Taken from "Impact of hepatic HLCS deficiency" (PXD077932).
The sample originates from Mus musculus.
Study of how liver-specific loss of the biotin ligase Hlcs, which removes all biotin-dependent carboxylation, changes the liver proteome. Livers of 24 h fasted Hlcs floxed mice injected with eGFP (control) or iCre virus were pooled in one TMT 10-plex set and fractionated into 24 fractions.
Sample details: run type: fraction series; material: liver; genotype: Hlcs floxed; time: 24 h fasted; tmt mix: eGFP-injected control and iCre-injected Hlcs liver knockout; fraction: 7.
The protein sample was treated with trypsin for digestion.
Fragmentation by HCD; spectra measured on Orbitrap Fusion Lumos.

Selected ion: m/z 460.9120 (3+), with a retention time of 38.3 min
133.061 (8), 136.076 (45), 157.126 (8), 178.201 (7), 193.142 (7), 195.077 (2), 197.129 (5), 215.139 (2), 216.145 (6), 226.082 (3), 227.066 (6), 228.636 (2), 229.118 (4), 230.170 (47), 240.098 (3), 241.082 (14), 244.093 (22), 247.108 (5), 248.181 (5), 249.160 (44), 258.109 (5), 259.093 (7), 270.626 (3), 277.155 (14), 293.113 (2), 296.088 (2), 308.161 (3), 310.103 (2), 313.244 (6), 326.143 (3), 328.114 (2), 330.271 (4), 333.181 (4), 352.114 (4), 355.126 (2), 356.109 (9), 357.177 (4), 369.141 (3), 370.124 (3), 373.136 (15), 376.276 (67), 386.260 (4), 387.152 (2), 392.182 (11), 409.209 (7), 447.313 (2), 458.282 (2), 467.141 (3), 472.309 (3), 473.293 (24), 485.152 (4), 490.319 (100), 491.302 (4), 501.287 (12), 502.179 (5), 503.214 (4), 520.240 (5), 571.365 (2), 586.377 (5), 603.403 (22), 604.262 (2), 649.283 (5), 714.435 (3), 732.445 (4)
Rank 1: YIDQEELNK(tmt)
Confidence in the match: 0.99
Formula: C58[13C]4H98N13[15N]O21
Calculated mass: 1379.7136 Da
Share of listed intensity explained: 76%
Bond coverage: 7 of 8
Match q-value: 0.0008
Order not shown by the fragments: Y1-I2
Peak assignments: 490.319 y2, 376.276 y1, 230.170 whole tag, 136.076 imm. Y, 249.160 a2, 473.293 y2-NH3, 603.403 y3, 244.093 int. DQ, 373.136 int. DQE, 277.155 b2, 241.082 int. EE-H2O, 392.182 b3, 259.093 int. EE, 520.240 b4, 502.179 int. DQEE, 258.109 int. QE, 649.283 b5, 586.377 y3-NH3, 732.445 y4, 357.177 int. IDQ, 229.118 int. ID, 503.214 b4-NH3, 240.098 int. QE-H2O, 472.309 y2-H2O, 714.435 y4-H2O, 369.141 int. QEE-H2O, 387.152 int. QEE, 355.126 int. DQE-H2O